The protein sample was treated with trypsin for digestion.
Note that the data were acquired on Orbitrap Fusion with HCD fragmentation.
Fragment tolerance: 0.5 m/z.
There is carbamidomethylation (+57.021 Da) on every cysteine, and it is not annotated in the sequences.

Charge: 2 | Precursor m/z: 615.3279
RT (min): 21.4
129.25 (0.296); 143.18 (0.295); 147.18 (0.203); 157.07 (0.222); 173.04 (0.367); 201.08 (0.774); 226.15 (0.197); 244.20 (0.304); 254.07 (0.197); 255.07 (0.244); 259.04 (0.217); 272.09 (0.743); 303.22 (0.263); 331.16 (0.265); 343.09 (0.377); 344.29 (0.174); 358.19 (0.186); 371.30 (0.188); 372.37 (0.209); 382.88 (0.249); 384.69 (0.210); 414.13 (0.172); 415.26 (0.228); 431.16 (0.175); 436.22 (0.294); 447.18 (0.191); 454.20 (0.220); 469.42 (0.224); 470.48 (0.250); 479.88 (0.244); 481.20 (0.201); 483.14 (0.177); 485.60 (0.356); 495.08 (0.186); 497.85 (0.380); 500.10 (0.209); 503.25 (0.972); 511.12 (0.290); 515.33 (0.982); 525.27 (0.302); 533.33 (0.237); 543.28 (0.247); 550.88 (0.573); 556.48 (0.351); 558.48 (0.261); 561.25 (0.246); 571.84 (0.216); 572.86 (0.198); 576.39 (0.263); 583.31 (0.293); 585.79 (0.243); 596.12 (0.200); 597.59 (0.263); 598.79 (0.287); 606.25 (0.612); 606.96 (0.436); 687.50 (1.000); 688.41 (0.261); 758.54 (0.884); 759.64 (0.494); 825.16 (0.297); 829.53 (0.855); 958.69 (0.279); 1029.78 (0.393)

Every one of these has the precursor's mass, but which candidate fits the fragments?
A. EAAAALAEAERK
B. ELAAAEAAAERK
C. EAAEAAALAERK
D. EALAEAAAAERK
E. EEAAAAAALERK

C fits best. b and y ion matches: 13 for A, 5 for B, 16 for C, 8 for D and 10 for E.

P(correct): 99%
What each peak is: 147.18 (y1) | 303.22 (y2) | 503.25 (y4) | 687.50 (y6) | 758.54 (y7) | 829.53 (y8) | 958.69 (y9) | 479.88 (y9++) | 1029.78 (y10) | 515.33 (y10++) | 550.88 (y11++) | 201.08 (b2) | 272.09 (b3) | 543.28 (b6) | 254.07 (b3-H2O) | 454.20 (b5-H2O) | 525.27 (b6-H2O) | 173.04 (a2) | 244.20 (a3) | 415.26 (y3-NH3 or y8++) | 606.25 (precursor-H2O++) | 688.41 (y6 iso1) | 759.64 (y7 iso1)